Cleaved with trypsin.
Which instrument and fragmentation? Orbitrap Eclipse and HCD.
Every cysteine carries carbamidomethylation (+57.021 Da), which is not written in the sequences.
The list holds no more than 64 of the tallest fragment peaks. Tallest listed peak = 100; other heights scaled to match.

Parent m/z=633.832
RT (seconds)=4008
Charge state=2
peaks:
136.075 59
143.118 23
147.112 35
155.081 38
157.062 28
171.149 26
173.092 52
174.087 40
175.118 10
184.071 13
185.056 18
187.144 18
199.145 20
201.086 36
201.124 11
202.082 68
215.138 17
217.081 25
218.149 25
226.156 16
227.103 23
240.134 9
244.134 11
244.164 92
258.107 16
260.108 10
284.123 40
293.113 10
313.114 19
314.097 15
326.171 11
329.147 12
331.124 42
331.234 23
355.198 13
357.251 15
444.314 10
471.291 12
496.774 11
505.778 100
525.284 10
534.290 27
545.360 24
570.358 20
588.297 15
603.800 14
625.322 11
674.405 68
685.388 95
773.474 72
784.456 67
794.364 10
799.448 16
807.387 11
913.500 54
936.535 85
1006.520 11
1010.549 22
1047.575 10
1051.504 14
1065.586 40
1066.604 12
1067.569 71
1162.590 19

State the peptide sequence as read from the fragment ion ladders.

The 2+ precursor at m/z 633.832 corresponds to a neutral mass of 1265.649 Da.

y series, reading in from the C-terminus, initial value water plus a proton (19.018):
y1 147.112: +128.094 = K
y2 218.149: +71.037 = A
y3 331.234: +113.085 = L/I
y4 444.314: +113.080 = L/I
y5 545.360: +101.046 = T
y6 674.405: +129.045 = E
y7 773.474: +99.069 = V
y8 936.535: +163.061 = Y
y9 1065.586: +129.051 = E
The last y ion falls 201.07 short of MH+, which corresponds to a gap consistent with N + S

From a start of one proton (1.007), the b ions read from the N-terminal end:
b2 202.082: +201.075 = a gap consistent with N + S
b3 331.124: +129.042 = E

Putting the steps together: {201.075}EYVETLLAK. This is not a full sequence. Leu and Ile weigh the same, so both are written L.

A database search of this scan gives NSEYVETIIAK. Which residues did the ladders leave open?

- NS: calculated 201.075, observed 201.075
Whole peptide: calculated 1265.650 Da, measured 1265.649.

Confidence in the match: 0.99
Fragment assignments:
mz,ion
136.075,immonium Y
147.112,y1
174.087,a2
184.071,b2-H2O
185.056,b2-NH3
201.124,y2-NH3
202.082,b2
218.149,y2
313.114,b3-H2O
314.097,b3-NH3
331.124,b3
331.234,y3
444.314,y4
545.360,y5
625.322,prec-NH3++
674.405,y6
773.474,y7
936.535,y8
1047.575,y9-H2O
1065.586,y9